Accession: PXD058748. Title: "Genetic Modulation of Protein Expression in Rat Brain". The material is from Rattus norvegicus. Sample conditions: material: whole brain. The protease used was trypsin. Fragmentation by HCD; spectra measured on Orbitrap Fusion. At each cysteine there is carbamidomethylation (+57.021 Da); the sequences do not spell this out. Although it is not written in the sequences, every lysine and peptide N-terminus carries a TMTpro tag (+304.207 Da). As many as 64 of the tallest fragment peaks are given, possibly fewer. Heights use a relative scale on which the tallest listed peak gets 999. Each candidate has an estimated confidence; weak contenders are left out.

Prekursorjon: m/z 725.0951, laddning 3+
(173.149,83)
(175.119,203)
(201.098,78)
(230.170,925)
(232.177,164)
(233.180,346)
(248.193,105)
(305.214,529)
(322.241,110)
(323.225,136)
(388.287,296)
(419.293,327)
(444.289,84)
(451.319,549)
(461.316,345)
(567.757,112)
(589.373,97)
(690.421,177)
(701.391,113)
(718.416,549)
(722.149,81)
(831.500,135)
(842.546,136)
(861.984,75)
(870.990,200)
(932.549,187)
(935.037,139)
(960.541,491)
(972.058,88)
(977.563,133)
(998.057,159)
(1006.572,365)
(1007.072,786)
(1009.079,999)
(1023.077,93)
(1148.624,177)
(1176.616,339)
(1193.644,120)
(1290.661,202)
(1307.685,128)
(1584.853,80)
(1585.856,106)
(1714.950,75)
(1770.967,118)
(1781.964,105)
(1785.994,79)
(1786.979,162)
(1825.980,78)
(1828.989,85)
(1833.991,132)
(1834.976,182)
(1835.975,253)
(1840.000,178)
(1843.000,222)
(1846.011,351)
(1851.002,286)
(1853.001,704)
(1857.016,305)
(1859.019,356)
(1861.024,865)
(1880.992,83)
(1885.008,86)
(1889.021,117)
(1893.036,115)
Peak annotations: 305.21: whole tag; 451.32: y1+; 461.32: b1+; 589.37: b2+; 690.42: a3+; 701.39: b3-NH3+; 718.42: b3+; 831.50: b4+; 861.98: b9++; 932.55: a5+; 960.54: b5+; 1148.62: a7+; 1176.62: b7+; 1290.66: b8+
Rank 1: RQELESENKK (99%)
Modifications: only the fixed ones
Chemical formula: C75[13C]21H164N20[15N]6O29
Error: -2.3 ppm
Matched intensity: 26%
Backbone bonds with an ion: 8 of 9
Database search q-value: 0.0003
Measured neutral mass: 2172.263 Da
Order not shown by the fragments: S6-E7